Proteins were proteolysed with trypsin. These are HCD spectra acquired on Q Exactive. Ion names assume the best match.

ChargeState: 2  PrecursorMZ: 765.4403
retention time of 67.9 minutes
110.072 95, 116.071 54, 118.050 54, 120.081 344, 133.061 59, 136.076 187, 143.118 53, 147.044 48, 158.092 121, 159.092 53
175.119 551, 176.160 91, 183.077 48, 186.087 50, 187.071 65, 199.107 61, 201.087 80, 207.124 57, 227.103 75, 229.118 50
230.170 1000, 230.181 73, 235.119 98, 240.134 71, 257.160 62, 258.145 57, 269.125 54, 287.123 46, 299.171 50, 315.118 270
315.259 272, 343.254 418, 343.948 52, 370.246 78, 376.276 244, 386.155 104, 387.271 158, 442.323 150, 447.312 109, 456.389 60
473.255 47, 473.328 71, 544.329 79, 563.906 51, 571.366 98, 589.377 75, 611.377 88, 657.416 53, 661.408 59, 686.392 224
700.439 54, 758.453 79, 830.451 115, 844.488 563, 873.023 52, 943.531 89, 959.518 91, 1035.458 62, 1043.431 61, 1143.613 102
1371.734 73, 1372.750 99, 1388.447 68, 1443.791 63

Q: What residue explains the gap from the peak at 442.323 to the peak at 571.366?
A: The peaks are 129.043 apart, matching glutamate (E) with residue mass 129.043.

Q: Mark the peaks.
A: 158.092: y1-NH3, 175.119: y1, 230.170: cleaved tag, 240.134: internal GSL-H2O, 257.160: y2-NH3, 258.145: internal GSL, 315.259: a1, 343.254: b1, 370.246: y3-NH3, 387.271: y3, 442.323: b2, 571.366: b3, 686.392: b4, 700.439: y6, 830.451: b6, 844.488: y8, 943.531: b7, 959.518: y9, 1143.613: b9

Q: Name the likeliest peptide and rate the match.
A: [TMT6plex]-LVEDGSLAELVR
Confidence in the match: 99%

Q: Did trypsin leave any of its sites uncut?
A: Count: 0.

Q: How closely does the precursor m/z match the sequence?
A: Since the calculated m/z is 765.4405, the error works out to -0.2 ppm.